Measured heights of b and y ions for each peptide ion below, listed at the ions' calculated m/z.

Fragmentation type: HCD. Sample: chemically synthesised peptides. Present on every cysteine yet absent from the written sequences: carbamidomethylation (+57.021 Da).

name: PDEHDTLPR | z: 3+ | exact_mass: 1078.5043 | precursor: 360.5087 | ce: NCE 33
mz	I(rel)	Ion
136.5895	264	y2^2
175.1190	4387	y1
193.1315	85	y3^2
213.0870	1230	b2
240.0979	3320	b4^2
272.1717	10000	y2
297.6114	3237	b5^2
342.1296	908	b3
348.1352	939	b6^2
369.6983	6230	y6^2
385.2558	3376	y3
434.2196	497	y7^2
453.2036	121	b8^2
479.1885	798	b4
486.3035	7896	y4
491.7331	1942	y8^2
594.2155	769	b5
601.3304	7520	y5
695.2631	357	b6
738.3893	1068	y6
END

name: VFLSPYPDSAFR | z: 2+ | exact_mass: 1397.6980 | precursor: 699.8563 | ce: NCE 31
mz	I(rel)	Ion
175.1190	374	y1
247.1441	6987	b2
322.1874	111	y2
346.6718	505	y6^2
360.2282	1361	b3
393.2245	115	y3
428.2034	444	y7^2
447.2602	723	b4
476.7298	967	y8^2
480.2565	2163	y4
520.2458	621	y9^2
544.3130	45	b5
595.2834	252	y5
692.3362	4768	y6
707.3763	25	b6
855.3995	897	y7
952.4523	10000	y8
1039.4844	4392	y9
1152.5684	2576	y10
1299.6368	129	y11
END

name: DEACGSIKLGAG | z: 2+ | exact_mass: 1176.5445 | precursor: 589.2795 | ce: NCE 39
mz	I(rel)	Ion
147.0764	914	y2
204.0979	292	y3
245.0768	10000	b2
316.1139	1680	b3
317.1819	468	y4
431.7262	228	y9^2
445.2769	2754	y5
476.1446	120	b4
533.1660	58	b5
558.3610	602	y6
620.1981	86	b6
645.3930	331	y7
702.4145	1107	y8
862.4451	320	y9
933.4822	199	y10
974.4612	61	b9
1031.4827	62	b10
END

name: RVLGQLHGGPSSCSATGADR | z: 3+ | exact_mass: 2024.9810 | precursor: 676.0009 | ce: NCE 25
mz	I(rel)	Ion
175.1190	4250	y1
402.7456	8242	b7^2
431.2563	4546	b8^2
459.7670	7651	b9^2
519.2521	1490	y5
554.3409	1840	b5
554.7380	4460	y11^2
595.3254	3018	b12^2
611.7595	4983	y13^2
667.4250	5225	b6
675.3408	2097	b13^2
677.3213	2588	y7
680.2889	4194	y14^2
804.4839	2374	b7
829.3710	1311	y17^2
837.3519	2446	y8
918.5268	1925	b9
924.3840	1924	y9
926.4420	4058	b19^2
1011.4160	2651	y10
1108.4688	4131	y11
1165.4902	2576	y12
1222.5117	10000	y13
END

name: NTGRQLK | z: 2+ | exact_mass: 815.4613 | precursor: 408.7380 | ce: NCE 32
mz	I(rel)	Ion
147.1128	7231	y1
260.1969	884	y2
301.1927	909	y5^2
351.7165	8540	y6^2
429.2205	768	b4
557.2791	3303	b5
601.3780	10000	y5
670.3631	3088	b6
702.4257	6572	y6
END

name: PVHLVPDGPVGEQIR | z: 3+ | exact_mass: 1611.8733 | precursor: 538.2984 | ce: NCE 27
mz	I(rel)	Ion
175.1190	572	y1
197.1284	391	b2
273.6736	133	b5^2
288.2030	384	y2
301.6665	179	y5^2
334.1874	544	b3
351.2007	87	y6^2
379.7134	293	b7^2
399.7271	3320	y7^2
408.2242	958	b8^2
416.2616	851	y3
428.2378	1077	y8^2
447.2714	1621	b4
456.7505	2338	b9^2
506.2847	507	b10^2
534.2776	4502	y10^2
545.3042	1669	y4
546.3398	4531	b5
583.8118	356	y11^2
602.3256	10000	y5
663.3461	186	b13^2
701.3940	2075	y6
758.4175	515	y14^2
758.4196	515	b7
798.4468	622	y7
815.4410	3262	b8
855.4683	427	y8
970.4952	260	y9
1067.5480	126	y10
END

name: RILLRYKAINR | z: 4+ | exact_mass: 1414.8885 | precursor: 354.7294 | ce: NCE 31
mz	I(rel)	Ion
175.1190	2297	y1
201.6266	404	y3^2
237.1452	141	y4^2
270.1924	3079	b2
289.1619	10000	y2
301.1927	98	y5^2
315.2115	163	b7^3
326.7345	3994	b5^2
338.8906	3401	b8^3
376.5852	181	b9^3
382.7243	171	y6^2
382.9084	218	y9^3
383.2765	2200	b3
402.2459	6030	y3
408.2661	1178	b6^2
414.5995	42	b10^3
420.6031	471	y10^3
460.7749	550	y7^2
472.3136	7559	b7^2
473.2831	2644	y4
496.3606	497	b4
507.8322	2131	b8^2
517.3169	1642	y8^2
564.3742	150	b9^2
573.8589	810	y9^2
601.3780	227	y5
630.4009	389	y10^2
764.4413	213	y6
815.5250	65	b6
END

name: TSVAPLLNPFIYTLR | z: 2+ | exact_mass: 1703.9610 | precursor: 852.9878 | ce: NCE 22
mz	I(rel)	Ion
175.1190	594	y1
189.0870	401	b2
288.1554	2705	b3
359.1925	4546	b4
456.2453	553	b5
552.3140	1876	y4
569.3293	654	b6
673.8952	10000	y11^2
682.4134	1829	b7
709.4138	4236	y12^2
909.5193	3669	y7
1023.5622	3865	y8
1136.6462	1300	y9
1316.7249	580	b12
1346.7831	7476	y11
1417.8202	594	y12
END

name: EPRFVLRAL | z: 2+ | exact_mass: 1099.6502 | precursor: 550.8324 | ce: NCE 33
mz	I(rel)	Ion
132.1019	312	y1
203.1390	161	y2
359.2401	131	y3
383.2037	49	b3
437.7847	145	y7^2
449.7665	279	b7^2
472.3242	387	y4
485.2851	443	b8^2
486.3111	10000	y8^2
571.3926	250	y5
718.4610	586	y6
742.4246	92	b6
END

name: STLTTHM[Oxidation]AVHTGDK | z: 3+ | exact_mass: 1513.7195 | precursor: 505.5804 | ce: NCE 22
mz	I(rel)	Ion
147.1128	263	y1
189.0870	2277	b2
279.1375	204	y5^2
302.1711	160	b3
403.2187	176	b4
420.2089	253	y4
430.2025	127	b8^2
437.7080	264	y8^2
479.7368	56	b9^2
548.2662	230	b10^2
556.7613	1650	y10^2
557.2678	1212	y5
598.7900	179	b11^2
607.2852	5601	y11^2
656.3362	69	y6
663.8271	10000	y12^2
684.8143	939	b13^2
714.3510	632	y13^2
727.3734	134	y7
859.3978	116	b8
874.4088	49	y8
958.4662	130	b9
END

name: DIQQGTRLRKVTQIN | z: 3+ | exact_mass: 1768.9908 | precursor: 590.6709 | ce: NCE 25
mz	I(rel)	Ion
133.0608	6289	y1
229.1183	2245	b2
246.1448	2253	y2
357.1768	787	b3
374.2034	192	y3
475.2511	187	y4
485.2354	227	b4
534.7991	151	b9^2
598.8466	217	b10^2
643.3886	490	y11^2
648.3807	1061	b11^2
698.9046	1394	b12^2
707.4178	1029	y12^2
762.9339	8867	b13^2
771.4471	2484	y13^2
819.4759	10000	b14^2
END

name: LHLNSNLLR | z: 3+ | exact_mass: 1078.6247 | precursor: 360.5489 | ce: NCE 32
mz	I(rel)	Ion
175.1190	9146	y1
251.1503	4124	b2
288.2030	10000	y2
364.2343	1862	b3
401.2871	2493	y3
478.2773	812	b4
515.3300	628	y4
565.3093	740	b5
679.3522	314	b6
END

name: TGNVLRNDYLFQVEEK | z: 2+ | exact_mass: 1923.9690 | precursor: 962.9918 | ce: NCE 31
mz	I(rel)	Ion
147.1128	5166	y1
276.1554	3750	y2
405.1980	4580	y3
504.2664	5396	y4
517.2567	1200	b9^2
573.7988	1361	b10^2
632.3250	2959	y5
641.3729	1161	b6
647.3329	815	b11^2
711.3622	1498	b12^2
779.3934	3413	y6
870.4428	5903	b8
892.4775	932	y7
1033.5061	4363	b9
1055.5408	1448	y8
1146.5902	10000	b10
1293.6586	7090	b11
1421.7172	3313	b12
1520.7856	1102	b13
1649.8282	1328	b14
END

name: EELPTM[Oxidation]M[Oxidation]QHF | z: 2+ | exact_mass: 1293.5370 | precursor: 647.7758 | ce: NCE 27
mz	I(rel)	Ion
166.0863	115	y1
259.0925	4622	b2
303.1452	245	y2
372.1765	551	b3
413.6648	101	y6^2
431.2037	130	y3
462.1911	10000	y7^2
518.7332	2898	y8^2
578.2391	455	y4
725.2745	614	y5
826.3222	980	y6
923.3750	7183	y7
1036.4591	760	y8
END